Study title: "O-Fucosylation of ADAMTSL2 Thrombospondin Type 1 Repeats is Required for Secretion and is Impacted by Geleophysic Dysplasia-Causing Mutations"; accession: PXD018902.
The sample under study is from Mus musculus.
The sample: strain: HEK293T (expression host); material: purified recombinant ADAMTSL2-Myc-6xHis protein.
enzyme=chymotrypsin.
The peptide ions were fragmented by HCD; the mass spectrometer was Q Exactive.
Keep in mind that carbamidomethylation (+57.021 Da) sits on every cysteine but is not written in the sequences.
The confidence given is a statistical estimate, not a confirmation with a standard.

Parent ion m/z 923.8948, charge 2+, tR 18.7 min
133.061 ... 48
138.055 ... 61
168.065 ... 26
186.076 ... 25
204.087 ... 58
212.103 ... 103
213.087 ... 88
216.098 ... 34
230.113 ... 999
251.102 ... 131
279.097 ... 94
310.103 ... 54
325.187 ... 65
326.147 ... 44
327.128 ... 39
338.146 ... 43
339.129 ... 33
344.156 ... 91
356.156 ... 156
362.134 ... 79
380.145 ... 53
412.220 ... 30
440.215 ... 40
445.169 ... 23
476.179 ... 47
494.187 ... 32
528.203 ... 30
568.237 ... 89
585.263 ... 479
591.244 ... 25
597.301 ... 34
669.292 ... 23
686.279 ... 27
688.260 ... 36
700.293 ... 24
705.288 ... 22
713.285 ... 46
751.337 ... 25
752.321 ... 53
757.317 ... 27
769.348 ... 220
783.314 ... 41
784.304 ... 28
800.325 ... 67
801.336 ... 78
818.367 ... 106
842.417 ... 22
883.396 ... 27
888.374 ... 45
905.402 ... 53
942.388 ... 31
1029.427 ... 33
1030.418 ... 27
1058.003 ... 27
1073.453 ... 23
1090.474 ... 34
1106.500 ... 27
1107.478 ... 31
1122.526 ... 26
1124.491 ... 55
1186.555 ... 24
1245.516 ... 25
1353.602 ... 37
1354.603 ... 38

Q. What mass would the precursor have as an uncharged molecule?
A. The value is 1845.775 Da, the product of (m/z − 1.00728) and 2.

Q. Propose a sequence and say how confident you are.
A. DYTNPNLSGQGDPGSNPN (0.99)

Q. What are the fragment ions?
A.
- y1, 133.061
- y2-H2O, 212.103
- y2-NH3, 213.087
- TN internal, 216.098
- y2, 230.113
- a2, 251.102
- b2, 279.097
- PNL internal, 325.187
- y3-H2O, 326.147
- y3-NH3, 327.128
- y3, 344.156
- PGSN internal, 356.156
- b3-H2O, 362.134
- b3, 380.145
- PNLS internal, 412.220
- b4-H2O, 476.179
- b4, 494.187
- y6-NH3, 568.237
- y6, 585.263
- b5, 591.244
- PNLSGQ internal, 597.301
- b6-NH3, 688.260
- y7, 700.293
- b6, 705.288
- y8, 757.317
- b7-NH3, 801.336
- b7, 818.367
- b8-NH3, 888.374
- b8, 905.402
- y10, 942.388
- y11, 1029.427
- b10-NH3, 1073.453
- b10, 1090.474
- y12-H2O, 1124.491
- b12-NH3, 1245.516
- y14, 1353.602
- y14 iso1, 1354.603

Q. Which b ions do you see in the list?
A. b2, b3, b4, b5, b6, b7, b8 and b10.

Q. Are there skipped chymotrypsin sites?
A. 2 altogether: after Y2 and L7.

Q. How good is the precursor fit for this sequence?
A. That is an error of -0.8 ppm, since the calculated m/z is 923.8956.

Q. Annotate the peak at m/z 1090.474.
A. The annotation at m/z 1090.474 is b10, which stands for the first 10 residues (DYTNPNLSGQ), charge 1+.